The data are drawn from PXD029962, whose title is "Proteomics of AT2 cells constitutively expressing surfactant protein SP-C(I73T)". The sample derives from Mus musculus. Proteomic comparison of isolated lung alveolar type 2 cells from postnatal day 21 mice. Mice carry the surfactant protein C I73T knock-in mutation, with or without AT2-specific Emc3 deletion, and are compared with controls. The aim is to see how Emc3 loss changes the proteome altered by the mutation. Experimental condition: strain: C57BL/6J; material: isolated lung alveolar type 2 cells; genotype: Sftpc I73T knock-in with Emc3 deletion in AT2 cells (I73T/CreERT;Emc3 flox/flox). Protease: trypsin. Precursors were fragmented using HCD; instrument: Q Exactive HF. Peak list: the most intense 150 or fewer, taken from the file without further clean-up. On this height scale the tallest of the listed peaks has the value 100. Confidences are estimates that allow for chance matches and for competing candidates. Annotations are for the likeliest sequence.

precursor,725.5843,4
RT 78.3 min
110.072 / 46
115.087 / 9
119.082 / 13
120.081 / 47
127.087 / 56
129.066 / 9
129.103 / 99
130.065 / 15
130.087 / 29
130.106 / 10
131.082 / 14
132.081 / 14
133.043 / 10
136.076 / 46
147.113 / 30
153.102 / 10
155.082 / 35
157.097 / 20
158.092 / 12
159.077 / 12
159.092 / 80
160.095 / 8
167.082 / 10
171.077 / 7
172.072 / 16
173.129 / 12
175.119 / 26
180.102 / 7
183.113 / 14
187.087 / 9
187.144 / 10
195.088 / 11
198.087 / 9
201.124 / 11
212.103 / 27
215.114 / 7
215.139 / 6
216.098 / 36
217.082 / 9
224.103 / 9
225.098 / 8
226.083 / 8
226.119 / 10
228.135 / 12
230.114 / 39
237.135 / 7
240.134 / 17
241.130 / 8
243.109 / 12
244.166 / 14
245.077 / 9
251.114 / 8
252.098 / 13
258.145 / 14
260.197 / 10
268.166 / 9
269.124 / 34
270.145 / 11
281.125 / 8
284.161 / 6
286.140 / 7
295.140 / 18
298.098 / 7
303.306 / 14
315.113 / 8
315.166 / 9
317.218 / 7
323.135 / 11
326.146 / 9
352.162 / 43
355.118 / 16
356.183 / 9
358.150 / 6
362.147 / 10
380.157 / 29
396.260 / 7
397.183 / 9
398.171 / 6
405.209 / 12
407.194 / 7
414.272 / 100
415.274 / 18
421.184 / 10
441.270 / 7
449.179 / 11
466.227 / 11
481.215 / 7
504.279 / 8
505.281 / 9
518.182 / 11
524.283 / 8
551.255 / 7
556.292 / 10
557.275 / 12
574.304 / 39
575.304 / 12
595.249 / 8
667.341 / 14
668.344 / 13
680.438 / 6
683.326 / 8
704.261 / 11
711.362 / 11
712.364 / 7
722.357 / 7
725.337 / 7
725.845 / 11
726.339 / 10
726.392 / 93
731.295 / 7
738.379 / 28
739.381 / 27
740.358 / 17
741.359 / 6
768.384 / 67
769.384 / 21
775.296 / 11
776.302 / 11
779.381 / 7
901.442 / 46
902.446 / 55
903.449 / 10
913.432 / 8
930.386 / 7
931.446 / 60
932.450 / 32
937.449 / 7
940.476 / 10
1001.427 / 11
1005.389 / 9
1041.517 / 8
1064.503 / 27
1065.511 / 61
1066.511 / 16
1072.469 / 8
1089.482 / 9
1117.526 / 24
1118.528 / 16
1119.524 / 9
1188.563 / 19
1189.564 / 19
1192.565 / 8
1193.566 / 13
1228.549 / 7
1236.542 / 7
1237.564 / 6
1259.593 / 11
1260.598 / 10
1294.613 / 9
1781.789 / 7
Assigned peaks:
110.072: H immonium
120.081: F immonium
127.087: a(2)
129.066: internal-GA
129.103: y(1)-H2O
130.087: y(1)-NH3
130.106: y(1)-H2O 13C
131.082: internal-AS-CO
133.043: C(cam) immonium
136.076: Y immonium
147.113: y(1)
155.082: b(2)
159.077: internal-AS
159.092: W immonium
160.095: W immonium 13C
172.072: internal-NG
195.088: internal-GH
198.087: internal-SQ-H2O
212.103: internal-PN
216.098: internal-SQ
225.098: internal-HS
228.135: internal-AGV
230.114: internal-ASA
241.130: a(3)
243.109: internal-NGA
251.114: b(3)-H2O
252.098: b(3)-NH3
260.197: y(2)
268.166: internal-PGL
269.124: b(3)
298.098: internal-HC(+57.02)
315.113: internal-C(+57.02)PG
315.166: internal-SAGV
317.218: y(3)
326.146: b(4)
355.118: internal-GHC(+57.02)
356.183: y(6)++
358.150: internal-YGH
380.157: b(5)-NH3
396.260: y(4)-H2O
397.183: b(5)
414.272: y(4)
415.274: y(4) 13C
466.227: y(8)++
481.215: internal-QHSQ
518.182: internal-YGHC(+57.02)
551.255: b(13)-NH3++
557.275: y(5)-NH3
574.304: y(5)
575.304: y(5) 13C
595.249: b(8)-NH3
711.362: y(6)
712.364: y(6) 13C
768.384: y(7)
769.384: y(7) 13C
931.446: y(8)
932.450: y(8) 13C
1117.526: y(9)
1118.528: y(9) 13C
1119.524: y(9) 13C2
1188.563: y(10)
1189.564: y(10) 13C
1259.593: y(11)
1260.598: y(11) 13C
1781.789: y(15)
Top candidate: GPNGASAGVAAQHSQC(+57.02)FAAWYGHC(+57.02)PGLK [0.99]
Chemical formula: C126H183N39O37S2
Calculated monoisotopic mass: 2898.3079 Da
Mass error: +0.1 ppm
Intensity explained: 55%
From protein: Pyruvate dehydrogenase E1 component subunit beta, mitochondrial (Pdhb, Q9D051)
Stretches of unproven order: G1-P2, S6-H13, S14-F17
Looks chimeric with: GVTQYYAYVTER (2+, m/z 725.36): b(2) 157.097, y(1) 175.119, b(3) 258.145, y(3) 405.209, y(4) 504.279, y(5) 667.341, y(6) 738.379, y(7) 901.442, y(8) 1064.503, y(9) 1192.565